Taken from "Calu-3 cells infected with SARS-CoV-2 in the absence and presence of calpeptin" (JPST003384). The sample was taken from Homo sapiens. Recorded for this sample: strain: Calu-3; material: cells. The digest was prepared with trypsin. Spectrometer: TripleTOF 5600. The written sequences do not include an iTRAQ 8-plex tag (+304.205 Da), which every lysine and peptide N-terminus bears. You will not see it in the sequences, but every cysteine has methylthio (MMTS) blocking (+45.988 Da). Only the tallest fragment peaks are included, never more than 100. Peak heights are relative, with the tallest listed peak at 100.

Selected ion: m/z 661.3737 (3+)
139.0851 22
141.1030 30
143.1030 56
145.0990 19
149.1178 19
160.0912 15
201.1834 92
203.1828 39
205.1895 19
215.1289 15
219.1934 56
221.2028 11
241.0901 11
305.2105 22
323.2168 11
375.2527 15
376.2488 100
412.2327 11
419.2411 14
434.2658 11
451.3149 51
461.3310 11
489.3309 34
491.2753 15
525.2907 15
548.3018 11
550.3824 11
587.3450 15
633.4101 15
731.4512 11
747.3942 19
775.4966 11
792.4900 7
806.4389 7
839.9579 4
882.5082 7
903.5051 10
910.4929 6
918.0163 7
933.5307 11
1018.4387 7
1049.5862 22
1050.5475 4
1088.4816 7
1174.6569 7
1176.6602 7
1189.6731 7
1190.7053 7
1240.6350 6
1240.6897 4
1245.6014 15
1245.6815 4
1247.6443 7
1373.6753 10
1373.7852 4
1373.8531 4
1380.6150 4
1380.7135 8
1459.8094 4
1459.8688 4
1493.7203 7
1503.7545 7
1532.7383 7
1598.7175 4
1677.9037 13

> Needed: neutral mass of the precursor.
Mass (neutral) 1981.099 Da, computed as (m/z − 1.00728) × 3.

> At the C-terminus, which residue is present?
K (lysine).

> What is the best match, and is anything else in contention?
1. AIIESDQEQGRK: 99%

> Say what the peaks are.
ion	m/z
whole tag	305.2105
b1	376.2488
y1	451.3149
a2	461.3310
b2	489.3309
y6 2+	525.2907
b4	731.4512
y10 2+	747.3942
y4	792.4900
b6	933.5307
y6	1049.5862
y9	1380.7135

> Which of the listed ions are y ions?
y1, y4, y6, y9 and y10.

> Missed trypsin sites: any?
1, namely after R11.

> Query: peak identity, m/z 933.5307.
m/z: 933.5307 | Ion: b6 | Description: the first 6 residues (AIIESD), charge 1+